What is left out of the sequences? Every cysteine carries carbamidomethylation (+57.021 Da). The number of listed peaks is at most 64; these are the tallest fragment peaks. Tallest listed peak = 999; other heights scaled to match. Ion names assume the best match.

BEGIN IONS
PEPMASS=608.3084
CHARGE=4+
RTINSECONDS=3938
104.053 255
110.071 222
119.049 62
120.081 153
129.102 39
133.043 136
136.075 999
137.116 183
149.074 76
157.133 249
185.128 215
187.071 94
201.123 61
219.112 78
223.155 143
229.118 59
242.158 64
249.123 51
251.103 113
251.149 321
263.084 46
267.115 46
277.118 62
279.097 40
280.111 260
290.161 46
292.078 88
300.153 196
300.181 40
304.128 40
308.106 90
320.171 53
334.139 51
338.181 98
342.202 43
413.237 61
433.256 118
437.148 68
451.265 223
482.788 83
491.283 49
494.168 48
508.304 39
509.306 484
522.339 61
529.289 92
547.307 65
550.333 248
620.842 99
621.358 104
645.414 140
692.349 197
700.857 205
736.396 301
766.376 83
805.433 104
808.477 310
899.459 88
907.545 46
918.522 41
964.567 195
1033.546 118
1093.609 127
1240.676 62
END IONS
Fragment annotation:
m/z 104.053: imm. M
m/z 110.071: imm. H
m/z 120.081: imm. F
m/z 133.043: imm. C(cam)
m/z 136.075: imm. Y
m/z 185.128: y1
m/z 187.071: internal AD
m/z 201.123: internal LS
m/z 223.155: a2
m/z 249.123: internal FE-CO
m/z 251.103: internal DY-CO
m/z 251.149: b2
m/z 277.118: internal FE
m/z 279.097: internal DY
m/z 280.111: internal CF-CO
m/z 292.078: internal MC
m/z 300.181: internal YK[Label:13C(6)15N(2)]
m/z 308.106: internal CF
m/z 320.171: b3-H2O
m/z 334.139: internal FEG
m/z 338.181: b3
m/z 433.256: b4-H2O
m/z 437.148: internal CFE
m/z 451.265: b4
m/z 482.788: y8^2
m/z 494.168: internal CFEG
m/z 509.306: y4
m/z 522.339: a5
m/z 547.307: y9^2
m/z 550.333: b5
m/z 620.842: y10^2
m/z 645.414: y5
m/z 692.349: y11-NH3^2
m/z 700.857: y11^2
m/z 736.396: b7
m/z 766.376: y12^2
m/z 808.477: y6
m/z 899.459: b8
m/z 907.545: y7
m/z 964.567: y8
m/z 1093.609: y9
m/z 1240.676: y10
Candidate: HLSLVADYMCFEGVYK[Label:13C(6)15N(2)]PLNR[Label:13C(6)15N(4)]
Confidence: confident
Competing matches: none
Modified residues: a heavy SILAC label on K16 and a heavy SILAC label on R20
Molecular formula: C97[13C]12H166N22[15N]6O30S2
Monoisotopic mass: 2429.1991 Da
Precursor mass error: +2.2 ppm
Bonds covered: 15 of 19
Protein's organism: Homo sapiens

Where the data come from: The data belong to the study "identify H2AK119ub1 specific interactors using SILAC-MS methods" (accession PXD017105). The sample was prepared from Homo sapiens. The sample: strain: HEK293T; material: nuclear extract pull-down; extract: mononucleosome pull-down, in-gel digest; bait: H2AK119ub1 mononucleosome and unmodified H2A mononucleosome mixed. Protein cleavage by trypsin. MS2 spectra: HCD, acquired on Q Exactive.